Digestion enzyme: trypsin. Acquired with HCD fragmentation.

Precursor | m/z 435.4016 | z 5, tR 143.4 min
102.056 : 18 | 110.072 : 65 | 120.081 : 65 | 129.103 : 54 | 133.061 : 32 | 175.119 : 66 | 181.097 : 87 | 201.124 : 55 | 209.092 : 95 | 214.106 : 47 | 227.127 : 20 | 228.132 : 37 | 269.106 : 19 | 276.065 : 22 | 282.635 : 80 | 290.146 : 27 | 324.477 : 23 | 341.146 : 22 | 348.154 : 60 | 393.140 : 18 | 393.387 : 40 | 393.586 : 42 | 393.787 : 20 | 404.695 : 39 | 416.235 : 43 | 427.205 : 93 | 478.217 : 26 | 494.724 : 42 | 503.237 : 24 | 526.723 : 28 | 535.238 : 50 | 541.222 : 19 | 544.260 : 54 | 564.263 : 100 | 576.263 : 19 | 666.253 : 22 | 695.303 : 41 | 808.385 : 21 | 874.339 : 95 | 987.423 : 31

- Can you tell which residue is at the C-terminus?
  Arginine, i.e. R.

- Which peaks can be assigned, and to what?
  102.056 a1, 110.072 H immonium, 120.081 F immonium, 175.119 y1, 209.092 b2-H2O, 214.106 y3 2+, 269.106 int. MH, 276.065 int. DC[Carbamidomethyl], 282.635 y4 2+, 290.146 y2, 348.154 y5 2+, 404.695 y6 2+, 427.205 y3, 478.217 y7 2+, 503.237 y8-CH4SO 2+, 526.723 y8-NH3 2+, 535.238 y8 2+, 564.263 y4, 576.263 y9-NH3 2+, 695.303 y5, 808.385 y6, 874.339 b7-H2O, 987.423 b8-H2O

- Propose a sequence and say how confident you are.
  EPDC[Carbamidomethyl]FKDIVNM[Oxidation]LMHHDR [99%]

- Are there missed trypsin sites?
  Missed sites: 1, after K6.

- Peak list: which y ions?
  y1, y2, y3, y4, y5, y6, y7 and y8.

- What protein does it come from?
  Glycogen phosphorylase, brain form (PYGB, P11216), residues 755 to 771.

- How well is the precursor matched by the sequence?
  The computed m/z is 435.3983; the error is therefore +7.6 ppm.